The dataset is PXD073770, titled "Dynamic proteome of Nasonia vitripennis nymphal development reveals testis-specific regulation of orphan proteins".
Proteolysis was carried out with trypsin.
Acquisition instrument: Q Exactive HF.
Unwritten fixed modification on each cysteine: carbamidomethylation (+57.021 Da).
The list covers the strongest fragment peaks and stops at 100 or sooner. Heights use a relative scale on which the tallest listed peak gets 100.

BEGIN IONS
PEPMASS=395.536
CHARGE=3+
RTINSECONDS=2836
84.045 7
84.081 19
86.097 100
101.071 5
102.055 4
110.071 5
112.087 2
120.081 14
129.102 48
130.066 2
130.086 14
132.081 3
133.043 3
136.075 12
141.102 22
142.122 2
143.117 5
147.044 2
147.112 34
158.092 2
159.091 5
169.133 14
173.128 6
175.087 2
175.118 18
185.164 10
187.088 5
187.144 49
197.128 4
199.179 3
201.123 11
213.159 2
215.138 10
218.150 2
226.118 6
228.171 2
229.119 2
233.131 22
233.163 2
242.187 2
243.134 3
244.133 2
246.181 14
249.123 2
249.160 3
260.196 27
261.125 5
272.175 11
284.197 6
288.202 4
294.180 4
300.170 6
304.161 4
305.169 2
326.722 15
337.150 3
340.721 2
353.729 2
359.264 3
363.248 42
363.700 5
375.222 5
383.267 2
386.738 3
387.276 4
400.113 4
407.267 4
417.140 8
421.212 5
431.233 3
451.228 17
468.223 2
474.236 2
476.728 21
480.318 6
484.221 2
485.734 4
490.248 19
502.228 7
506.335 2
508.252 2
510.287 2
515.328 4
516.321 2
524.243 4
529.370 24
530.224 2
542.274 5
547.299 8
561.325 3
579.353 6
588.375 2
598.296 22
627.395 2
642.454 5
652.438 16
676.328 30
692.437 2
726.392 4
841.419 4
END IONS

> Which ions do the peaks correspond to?
84.045 = immonium E-H2O, 84.081 = immonium K-NH3, 86.097 = immonium L/I, 102.055 = immonium E, 112.087 = immonium R-NH3, 120.081 = immonium F, 158.092 = y1-NH3, 175.118 = y1, 187.144 = a2, 197.128 = b2-H2O, 215.138 = b2, 226.118 = y3 2+, 304.161 = y2, 363.700 = y5 2+, 421.212 = y6 2+, 451.228 = y3, 476.728 = y7-H2O 2+, 485.734 = y7 2+, 542.274 = y8 2+, 598.296 = y4, 726.392 = y5, 841.419 = y6

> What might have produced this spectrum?
TLEDKFFER, high, 99%

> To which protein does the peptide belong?
V-type proton ATPase subunit (100117789, A0A7M7G7C4), residues 286 to 294.